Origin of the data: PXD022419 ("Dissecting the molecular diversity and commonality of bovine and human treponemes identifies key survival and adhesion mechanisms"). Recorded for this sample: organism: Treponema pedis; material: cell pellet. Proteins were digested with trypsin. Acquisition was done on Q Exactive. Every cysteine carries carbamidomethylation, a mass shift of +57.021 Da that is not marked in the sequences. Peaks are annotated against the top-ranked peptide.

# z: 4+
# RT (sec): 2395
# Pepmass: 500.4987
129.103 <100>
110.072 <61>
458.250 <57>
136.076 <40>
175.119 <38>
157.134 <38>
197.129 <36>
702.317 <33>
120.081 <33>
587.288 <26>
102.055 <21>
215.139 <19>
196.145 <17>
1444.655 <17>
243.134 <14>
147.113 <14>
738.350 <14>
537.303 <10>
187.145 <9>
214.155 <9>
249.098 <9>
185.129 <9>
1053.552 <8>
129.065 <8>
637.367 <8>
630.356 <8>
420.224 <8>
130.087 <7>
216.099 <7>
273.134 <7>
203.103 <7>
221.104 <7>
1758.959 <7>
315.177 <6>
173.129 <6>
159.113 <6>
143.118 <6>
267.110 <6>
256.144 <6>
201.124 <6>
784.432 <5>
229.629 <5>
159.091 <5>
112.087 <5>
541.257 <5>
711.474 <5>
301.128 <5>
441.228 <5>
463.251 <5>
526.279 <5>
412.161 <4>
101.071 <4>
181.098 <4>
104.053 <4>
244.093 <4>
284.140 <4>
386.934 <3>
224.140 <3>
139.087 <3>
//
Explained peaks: 175.119 y1 | 458.250 y3 | 229.629 y3(2+) | 587.288 y4 | 702.317 y5 | 1444.655 y11 | 441.228 y3-17 | 224.140 b2-18 | 537.303 b5-18 | 541.257 b9-17(2+) | 101.071 a1 | 214.155 a2 | 102.055 Imm-E | 110.072 Imm-H | 112.087 Imm-R-17 | 136.076 Imm-Y | 159.091 Imm-W
Top candidate: QLAIEHYENAKDEPWR, probability 0.90
Modifications: none | Calculated mass: 1997.9595 Da | Matched intensity: 42% | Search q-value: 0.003 | Source protein: ATPase AAA (TPE_1389, S6A8I4) | Position in protein: 71-86 | Order taken from the database: Q1-E5, H6-K11, P14-W15